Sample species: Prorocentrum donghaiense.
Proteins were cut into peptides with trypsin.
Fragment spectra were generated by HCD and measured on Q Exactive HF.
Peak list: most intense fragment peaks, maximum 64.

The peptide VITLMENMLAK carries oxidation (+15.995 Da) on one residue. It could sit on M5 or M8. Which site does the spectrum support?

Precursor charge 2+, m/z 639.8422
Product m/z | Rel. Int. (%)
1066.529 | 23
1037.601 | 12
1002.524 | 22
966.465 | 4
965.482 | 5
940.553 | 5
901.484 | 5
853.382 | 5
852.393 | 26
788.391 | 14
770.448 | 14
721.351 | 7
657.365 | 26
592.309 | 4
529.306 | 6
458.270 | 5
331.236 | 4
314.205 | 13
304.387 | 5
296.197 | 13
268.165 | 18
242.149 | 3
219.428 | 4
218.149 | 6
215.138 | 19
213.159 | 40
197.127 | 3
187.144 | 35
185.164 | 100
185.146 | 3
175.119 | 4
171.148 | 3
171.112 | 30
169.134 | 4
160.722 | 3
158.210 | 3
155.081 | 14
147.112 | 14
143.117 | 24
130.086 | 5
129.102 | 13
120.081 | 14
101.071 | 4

Localized to M8: VITLMENM[Oxidation]LAK. With the modification on M8 there is a fit to y5+ at 592.309 and y6+ at 721.351; with it on M5 there is not.

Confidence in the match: 0.99
Marked peaks: 129.102 -> y1-H2O+; 130.086 -> y1-NH3+; 147.112 -> y1+; 185.164 -> a2+; 187.144 -> internal IT-CO; 197.127 -> internal IT-H2O; 213.159 -> b2+; 215.138 -> internal IT; 218.149 -> y2+; 296.197 -> b3-H2O+; 314.205 -> b3+; 331.236 -> y3+; 592.309 -> y5+; 721.351 -> y6+; 788.391 -> y7-CH4SO+; 852.393 -> y7+; 901.484 -> y8-CH4SO+; 965.482 -> y8+; 1002.524 -> y9-CH4SO+; 1066.529 -> y9+